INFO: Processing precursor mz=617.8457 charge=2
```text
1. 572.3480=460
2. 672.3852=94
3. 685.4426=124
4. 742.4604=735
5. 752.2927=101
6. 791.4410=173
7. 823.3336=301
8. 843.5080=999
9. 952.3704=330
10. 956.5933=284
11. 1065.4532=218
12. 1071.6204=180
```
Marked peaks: 572.3480 [y5], 685.4426 [y6], 742.4604 [y7], 843.5080 [y8], 956.5933 [y9], 1071.6204 [y10]
Putative peptide: YDITGIGINLR
Chance of being right: 0.99
Next best: none found
Modified residues: none; Molecular formula: C55H91N15O17; Monoisotopic mass: 1233.6717 Da; Explained intensity: 70%; Cleavages seen: 6 of 10; Measured neutral mass: 1233.677 Da; Residues whose order the peaks leave open: G7-R11

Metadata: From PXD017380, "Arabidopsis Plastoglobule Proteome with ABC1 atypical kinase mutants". Taxonomy: Arabidopsis thaliana. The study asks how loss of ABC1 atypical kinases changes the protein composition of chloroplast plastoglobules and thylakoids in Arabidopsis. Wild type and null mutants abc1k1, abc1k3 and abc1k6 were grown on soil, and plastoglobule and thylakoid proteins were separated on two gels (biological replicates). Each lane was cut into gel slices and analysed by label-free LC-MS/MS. Conditions of this sample: strain: Col-0; time: 2.5 weeks growth; medium: soil, 16 hour photoperiod. The sample was digested using trypsin. The mass spectrometer was Q Exactive.